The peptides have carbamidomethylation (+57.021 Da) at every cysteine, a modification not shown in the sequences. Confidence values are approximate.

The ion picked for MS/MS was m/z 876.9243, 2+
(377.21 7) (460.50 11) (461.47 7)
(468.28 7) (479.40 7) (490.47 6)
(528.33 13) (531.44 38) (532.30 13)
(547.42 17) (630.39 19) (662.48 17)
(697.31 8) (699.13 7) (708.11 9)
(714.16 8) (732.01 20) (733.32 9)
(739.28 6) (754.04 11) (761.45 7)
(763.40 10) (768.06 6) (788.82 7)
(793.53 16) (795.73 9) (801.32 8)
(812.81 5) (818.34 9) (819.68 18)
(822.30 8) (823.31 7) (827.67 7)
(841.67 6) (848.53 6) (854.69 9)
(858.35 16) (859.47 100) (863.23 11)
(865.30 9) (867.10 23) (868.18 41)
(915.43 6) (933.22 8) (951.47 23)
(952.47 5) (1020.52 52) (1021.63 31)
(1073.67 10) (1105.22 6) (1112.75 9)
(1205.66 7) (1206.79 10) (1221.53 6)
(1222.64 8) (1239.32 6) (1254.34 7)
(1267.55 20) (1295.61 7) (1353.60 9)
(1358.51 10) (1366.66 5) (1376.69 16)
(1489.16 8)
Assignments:
y3 +TTR 377.21
y4 +L 490.47
y5 +G 547.42
y6 +N[+0.9840] 662.48
y7 +V 761.45
y8 +G 818.34
y10 +SD 1020.52
y12 +SC 1267.55
y13 +V 1366.66
b7 733.32
b12 1206.79
b14 +GL 1376.69
y9-H2O 915.43
y15-H2O^2 768.06
b5-H2O 468.28
b11-H2O 1073.67
parent-H2O^2 868.18
y10+i 1021.63
Candidates, best first:
#1 SLSVVSCSDGVN[+0.9840]GLTTR [firm]
Calculated monoisotopic mass: 1751.8360 Da; Mass error: -1.1 ppm; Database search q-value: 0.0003; Observed mass: 1751.834 Da

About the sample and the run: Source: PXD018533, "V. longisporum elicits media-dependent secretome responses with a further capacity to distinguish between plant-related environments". The analysed material came from Verticillium longisporum. Recorded for this sample: strain: Vl43; material: culture supernatant (exoproteome); medium: simulated xylem medium; time: 4 days in test medium after 4 days pre-culture. Digestion: trypsin. For these measurements the instrument was LTQ Orbitrap Velos and fragmentation was done by CID. MS2 resolution: low (0.5 m/z tolerance).